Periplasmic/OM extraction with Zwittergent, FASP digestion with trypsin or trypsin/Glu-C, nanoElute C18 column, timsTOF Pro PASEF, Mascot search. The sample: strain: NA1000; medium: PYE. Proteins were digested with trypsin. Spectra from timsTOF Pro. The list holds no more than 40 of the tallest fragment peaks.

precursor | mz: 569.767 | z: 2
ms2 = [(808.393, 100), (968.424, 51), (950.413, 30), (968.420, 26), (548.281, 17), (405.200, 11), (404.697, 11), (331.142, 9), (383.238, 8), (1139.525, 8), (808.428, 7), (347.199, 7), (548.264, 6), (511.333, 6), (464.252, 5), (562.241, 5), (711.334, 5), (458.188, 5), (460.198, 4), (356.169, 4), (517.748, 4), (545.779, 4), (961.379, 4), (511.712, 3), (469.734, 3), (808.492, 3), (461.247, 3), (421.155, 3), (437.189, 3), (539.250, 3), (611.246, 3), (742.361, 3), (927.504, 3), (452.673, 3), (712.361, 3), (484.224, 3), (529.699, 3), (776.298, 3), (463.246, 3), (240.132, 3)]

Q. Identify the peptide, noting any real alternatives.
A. AVC(cam)PYSNATR
Assignment confidence: confident, 99%
Could also be: -

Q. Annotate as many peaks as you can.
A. [(808.393, "y7"), (968.424, "y8"), (950.413, "y8-H2O"), (548.281, "y5"), (404.697, "y7++"), (331.142, "b3"), (347.199, "y3"), (711.334, "y6"), (356.169, "y6++"), (461.247, "y4"), (421.155, "int(C(cam)PY)")]

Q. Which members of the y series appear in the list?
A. y3, y4, y5, y6, y7 and y8.